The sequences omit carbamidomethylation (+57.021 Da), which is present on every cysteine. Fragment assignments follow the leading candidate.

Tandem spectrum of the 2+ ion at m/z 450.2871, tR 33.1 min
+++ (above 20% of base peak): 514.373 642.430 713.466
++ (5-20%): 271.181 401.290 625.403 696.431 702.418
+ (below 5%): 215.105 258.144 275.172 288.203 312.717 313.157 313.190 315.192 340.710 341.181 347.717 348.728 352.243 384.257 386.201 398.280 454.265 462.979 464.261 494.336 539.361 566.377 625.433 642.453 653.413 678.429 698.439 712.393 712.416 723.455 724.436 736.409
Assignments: y6 (713.466); y4 (514.373); y5 (642.430); y5-NH3 (625.403); y6-NH3 (696.431); y3 (401.290); y3-NH3 (384.257); y2 (288.203); b4 (386.201); y6-NH3 2+ (348.728); b3 (258.144)
Sequence: SVAQIILR
How sure: 99%
PTMs: none
Monoisotopic mass: 898.5600 Da
Protein: Oxidoreductase, aldo/keto reductase family (BruAb2_0178, Q579R2)
Species: Brucella abortus
Order not shown by the fragments: S1-V2, L7-R8

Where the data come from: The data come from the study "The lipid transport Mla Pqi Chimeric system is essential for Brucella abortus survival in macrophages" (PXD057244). This one is from Brucella abortus. The study characterises Mpc, a lipid transport complex with homology to the Mla and Pqi systems, in Brucella abortus, looking at its roles in envelope stress tolerance, macrophage survival and outer membrane vesicle lipid composition. This proteomics dataset is a Strep-tag pull-down of MpcA from a strain carrying chromosomal MpcA-StrepTag, used to identify its interaction partners. Sample details: material: cell lysate; extract: Strep-tag affinity pull-down of MpcA (MagStrep XT beads). The enzyme used for digestion was trypsin. The mass spectrometer used for acquisition was timsTOF Pro.